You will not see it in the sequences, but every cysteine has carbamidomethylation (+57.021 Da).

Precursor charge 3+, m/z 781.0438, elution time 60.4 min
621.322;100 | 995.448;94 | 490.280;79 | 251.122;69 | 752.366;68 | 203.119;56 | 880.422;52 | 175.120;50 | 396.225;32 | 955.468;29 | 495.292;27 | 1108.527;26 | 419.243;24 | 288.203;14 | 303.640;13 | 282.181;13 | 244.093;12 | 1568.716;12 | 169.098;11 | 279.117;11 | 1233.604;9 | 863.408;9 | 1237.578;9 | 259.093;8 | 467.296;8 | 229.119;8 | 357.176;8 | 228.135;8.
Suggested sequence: FMPALNVTTEEIDQMMAMLR
How sure: 99%
Mods: none; Formula: C100H165N25O31S4; Monoisotopic mass: 2340.0986 Da; Precursor mass error: +4.7 ppm; Share of listed intensity explained: 85%; Cleavages seen: 12 of 19; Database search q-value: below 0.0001; Order not shown by the fragments: F1-M2, P3-V7, T8-E10
Explained peaks: 621.322: y5, 995.448: y8, 490.280: y4, 251.122: a2, 752.366: y6, 880.422: y7, 175.120: y1, 396.225: internal-PALN, 495.292: internal-PALNV, 1108.527: y9, 419.243: y3, 288.203: y2, 282.181: internal-PAL, 244.093: internal-DQ, 1568.716: y13, 169.098: internal-PA, 279.117: b2, 1237.578: y10, 259.093: internal-EE, 229.119: internal-ID, 357.176: internal-IDQ, 228.135: internal-LN

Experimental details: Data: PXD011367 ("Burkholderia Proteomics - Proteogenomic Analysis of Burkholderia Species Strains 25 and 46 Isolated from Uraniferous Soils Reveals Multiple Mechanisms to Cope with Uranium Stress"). In terms of species, the sample is from Burkholderia sp. H5.7(2011). Two Burkholderia strains isolated from uranium-contaminated soil were grown in microcosms with or without uranyl nitrate to study how they cope with uranium stress. Cell proteomes from treated and untreated cultures at day 1, the time of maximum uranium depletion, were compared by label-free shotgun proteomics alongside genome sequencing. Sample details: strain: SRS-46; genome: SAMN08567954; material: cells; treatment: untreated (no uranium); dose: 0 µM uranium; time: 1 day; medium: 4 M medium with 0.04% yeast extract. The protein sample was treated with trypsin for digestion. The mass spectrometer used for acquisition was Q Exactive.